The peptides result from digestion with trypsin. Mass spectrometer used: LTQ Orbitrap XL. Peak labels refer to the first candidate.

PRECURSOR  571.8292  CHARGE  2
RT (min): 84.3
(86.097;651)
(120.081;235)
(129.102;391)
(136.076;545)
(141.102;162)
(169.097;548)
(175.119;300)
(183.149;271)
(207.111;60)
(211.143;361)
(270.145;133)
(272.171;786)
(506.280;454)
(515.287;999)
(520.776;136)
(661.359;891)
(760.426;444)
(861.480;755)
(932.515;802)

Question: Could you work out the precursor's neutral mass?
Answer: Result 1141.644 Da; calc: (m/z − 1.00728) × 2.

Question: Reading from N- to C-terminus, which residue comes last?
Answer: Arginine, written R.

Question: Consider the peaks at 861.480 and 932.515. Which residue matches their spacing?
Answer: Observed 71.035, residue mass 71.037, matched to alanine (A).

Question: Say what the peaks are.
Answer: y1 +R at 175.119, y6 at 661.359, y7 +V at 760.426, y8 +T at 861.480, y9 +A at 932.515, y10^2 +P at 515.287, b2 +LP at 211.143, y10-H2O^2 at 506.280, a2 at 183.149, PA-CO internal at 141.102, PA internal at 169.097, PAT internal at 270.145, imm L/I at 86.097

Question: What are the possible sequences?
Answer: LPATVSSQALR
Reliability: near certain

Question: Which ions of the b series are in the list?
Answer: b2.